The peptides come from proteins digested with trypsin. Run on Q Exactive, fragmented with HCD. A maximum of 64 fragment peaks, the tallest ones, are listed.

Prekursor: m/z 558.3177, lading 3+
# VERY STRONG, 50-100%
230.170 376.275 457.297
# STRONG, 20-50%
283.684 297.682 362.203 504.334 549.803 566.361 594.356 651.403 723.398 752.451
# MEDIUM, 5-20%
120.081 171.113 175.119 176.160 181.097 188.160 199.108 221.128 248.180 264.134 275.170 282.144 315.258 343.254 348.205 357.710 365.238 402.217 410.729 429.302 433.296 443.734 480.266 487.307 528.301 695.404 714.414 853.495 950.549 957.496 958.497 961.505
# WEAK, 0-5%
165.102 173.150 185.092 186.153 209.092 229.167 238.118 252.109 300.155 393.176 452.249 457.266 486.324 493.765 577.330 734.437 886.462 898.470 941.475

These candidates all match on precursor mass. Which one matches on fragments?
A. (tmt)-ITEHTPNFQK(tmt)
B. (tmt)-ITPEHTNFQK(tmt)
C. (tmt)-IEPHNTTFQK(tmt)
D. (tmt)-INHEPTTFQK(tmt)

D

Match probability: 99%
Peak identities: 120.081 is F immonium | 171.113 is internal-PT-CO | 181.097 is internal-PT-H2O | 199.108 is internal-PT | 230.170 is intact tag | 252.109 is internal-NH | 282.144 is internal-PTT-H2O | 297.682 is b3^2+ | 300.155 is internal-PTT | 315.258 is a1 | 343.254 is b1 | 362.203 is b4^2+ | 376.275 is y1 | 402.217 is b5-NH3^2+ | 410.729 is b5^2+ | 429.302 is a2 | 452.249 is b6-H2O^2+ | 457.297 is b2 | 486.324 is y2-H2O | 487.307 is y2-NH3 | 504.334 is y2 | 566.361 is a3 | 577.330 is b3-NH3 | 594.356 is b3 | 651.403 is y3 | 695.404 is a4 | 723.398 is b4 | 734.437 is y4-H2O | 752.451 is y4 | 853.495 is y5 | 950.549 is y6